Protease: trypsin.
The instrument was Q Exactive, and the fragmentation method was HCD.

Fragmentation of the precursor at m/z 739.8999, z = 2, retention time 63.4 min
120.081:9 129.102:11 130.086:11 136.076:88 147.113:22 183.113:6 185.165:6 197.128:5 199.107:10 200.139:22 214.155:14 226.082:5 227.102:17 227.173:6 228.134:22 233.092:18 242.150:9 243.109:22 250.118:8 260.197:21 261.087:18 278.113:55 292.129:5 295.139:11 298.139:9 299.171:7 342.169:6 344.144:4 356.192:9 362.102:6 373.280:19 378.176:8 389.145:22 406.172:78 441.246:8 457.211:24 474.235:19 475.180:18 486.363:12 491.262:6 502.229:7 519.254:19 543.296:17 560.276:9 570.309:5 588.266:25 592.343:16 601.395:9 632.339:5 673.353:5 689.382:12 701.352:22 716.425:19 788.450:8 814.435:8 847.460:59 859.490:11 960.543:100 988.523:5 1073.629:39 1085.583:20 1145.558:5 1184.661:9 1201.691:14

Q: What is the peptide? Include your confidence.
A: YNQIIMDDIILK (firm, 99%)

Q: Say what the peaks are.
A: y1+ 147.113, y2+ 260.197, y3+ 373.280, y4+ 486.363, y5+ 601.395, y6+ 716.425, y7+ 847.460, y8+ 960.543, y9+ 1073.629, y10+ 1201.691, b2+ 278.113, b3+ 406.172, b4+ 519.254, b5+ 632.339, y1-H2O+ 129.102, y1-NH3+ 130.086, y10-NH3+ 1184.661, y10-H2O++ 592.343, b2-NH3+ 261.087, b3-NH3+ 389.145, b4-NH3+ 502.229, a2+ 250.118, a3+ 378.176, a4+ 491.262, int QI-CO 214.155, int QI 242.150, int NQ 243.109, int DDI 344.144, int NQI 356.192, int MDD 362.102, imm. Y 136.076

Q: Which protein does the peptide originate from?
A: UDP-glucuronosyltransferase (PSYICH_LOCUS963, A0A9P0G785), residues 72 to 83.

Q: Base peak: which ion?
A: It is y8+ at m/z 960.543: the last 8 residues (IMDDIILK), charge 1+.

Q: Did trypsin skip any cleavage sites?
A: It has none.

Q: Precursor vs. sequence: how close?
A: Calculated m/z: 739.8998; error: +0.1 ppm.